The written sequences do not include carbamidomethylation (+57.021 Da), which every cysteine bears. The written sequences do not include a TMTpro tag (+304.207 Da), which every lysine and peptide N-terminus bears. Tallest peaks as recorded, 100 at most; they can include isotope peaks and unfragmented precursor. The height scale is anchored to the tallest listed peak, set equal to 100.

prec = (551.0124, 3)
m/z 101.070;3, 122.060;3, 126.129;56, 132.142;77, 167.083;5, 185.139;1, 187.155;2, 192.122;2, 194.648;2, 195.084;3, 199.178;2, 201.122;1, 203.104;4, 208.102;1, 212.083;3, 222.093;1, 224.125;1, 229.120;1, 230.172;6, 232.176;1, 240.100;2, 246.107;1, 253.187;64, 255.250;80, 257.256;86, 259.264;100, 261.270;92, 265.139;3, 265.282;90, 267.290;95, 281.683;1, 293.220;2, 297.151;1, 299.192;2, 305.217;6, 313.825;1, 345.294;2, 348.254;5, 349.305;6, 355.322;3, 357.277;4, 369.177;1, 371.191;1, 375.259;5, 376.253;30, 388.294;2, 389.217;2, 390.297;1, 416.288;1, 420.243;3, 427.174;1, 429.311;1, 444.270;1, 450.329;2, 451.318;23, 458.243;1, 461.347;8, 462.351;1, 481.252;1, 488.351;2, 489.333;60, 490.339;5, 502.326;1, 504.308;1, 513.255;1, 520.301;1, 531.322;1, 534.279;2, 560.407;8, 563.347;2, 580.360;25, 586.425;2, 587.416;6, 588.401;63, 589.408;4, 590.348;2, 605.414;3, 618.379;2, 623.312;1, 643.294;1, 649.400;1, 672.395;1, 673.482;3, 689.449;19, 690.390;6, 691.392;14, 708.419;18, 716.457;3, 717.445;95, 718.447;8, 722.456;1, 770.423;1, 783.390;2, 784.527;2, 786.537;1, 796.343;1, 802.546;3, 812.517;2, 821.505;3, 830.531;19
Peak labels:
451.318,y1
580.360,y2
708.419,y3
821.505,y4
376.253,b1
489.333,b2
588.401,b3
717.445,b4
830.531,b5
281.683,y2-H2O 2+
691.392,y3-NH3
812.517,b5-H2O
348.254,a1
560.407,a3
689.449,a4
371.191,LQE internal
101.070,Imm-Q
126.129,reporter
132.142,reporter
490.339,b2 M+1
589.408,b3 M+1
718.447,b4 M+1
Proposed peptide: ALVELLQEK (prob. 99%)
Chemical formula: C63[13C]14H133N13[15N]4O21 | Theoretical neutral mass: 1650.0213 Da | Error: -3.6 ppm | Explained intensity: 41% | Bond coverage: 8 of 8 | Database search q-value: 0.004 | From protein: Rho guanine nucleotide exchange factor 2 (Arhgef2, G3HGA3) | Residues: 649-657 | Order not fixed by the main ion series: none

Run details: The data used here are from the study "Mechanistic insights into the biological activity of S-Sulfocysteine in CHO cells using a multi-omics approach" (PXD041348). The biological source of the sample is Cricetulus griseus. Recorded for this sample: run type: fraction series; strain: CHO-K1 GS; material: cells; extract: tryptic peptides, high pH reversed-phase fraction; fraction: fraction 3. For digestion, trypsin was used. These spectra were measured on timsTOF Pro.